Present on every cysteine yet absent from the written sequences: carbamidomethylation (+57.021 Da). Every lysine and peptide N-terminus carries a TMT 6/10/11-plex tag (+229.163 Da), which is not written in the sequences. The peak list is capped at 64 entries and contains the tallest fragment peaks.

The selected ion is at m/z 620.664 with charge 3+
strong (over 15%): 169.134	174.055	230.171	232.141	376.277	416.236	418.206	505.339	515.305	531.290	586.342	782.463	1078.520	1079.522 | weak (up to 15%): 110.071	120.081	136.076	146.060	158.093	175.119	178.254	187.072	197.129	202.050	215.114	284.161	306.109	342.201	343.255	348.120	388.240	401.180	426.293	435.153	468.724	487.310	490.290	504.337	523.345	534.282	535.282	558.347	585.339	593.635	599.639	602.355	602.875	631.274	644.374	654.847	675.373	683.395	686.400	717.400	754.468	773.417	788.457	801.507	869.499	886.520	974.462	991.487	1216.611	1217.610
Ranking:
* GEVAPVSW[+31.9898]ELLGEGR | 0.90
Modified residues: dioxidation on W8; Elemental formula: C79[13C]4H131N20[15N]O27; Share of listed intensity explained: 65%; Cleavages seen: 12 of 14; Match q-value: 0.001; Precursor neutral mass: 1858.970 Da; Residues the ladder does not order: G1-E2, G12-E13
Annotation:
175.119: y1
232.141: y2
418.206: y4
531.290: y5
644.374: y6
773.417: y7
991.487: y8
1078.520: y9
416.236: b2
515.305: b3
586.342: b4
683.395: b5
782.463: b6
869.499: b7
1216.611: b9
158.093: y1-NH3
215.114: y2-NH3
401.180: y4-NH3
974.462: y8-NH3
388.240: a2
487.310: a3
558.347: a4
754.468: a6
169.134: int PV-CO
187.072: int GE
197.129: int PV
284.161: int PVS
306.109: int SW[+31.9898]
348.120: int W[+31.9898]E
435.153: int SW[+31.9898]E
631.274: int PVSW[+31.9898]E
230.171: cleaved tag
1079.522: y9 13C
1217.610: b9 13C

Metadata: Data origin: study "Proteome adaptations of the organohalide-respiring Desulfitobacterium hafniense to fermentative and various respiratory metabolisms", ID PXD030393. Sample source (organism): Desulfitobacterium hafniense DCB-2. Experimental condition: strain: DCB-2; material: cells; extract: OFF-Gel peptide fraction; fraction: 01. Proteolysis was carried out with trypsin. The peptide ions were fragmented by HCD; the mass spectrometer was Orbitrap Fusion Lumos.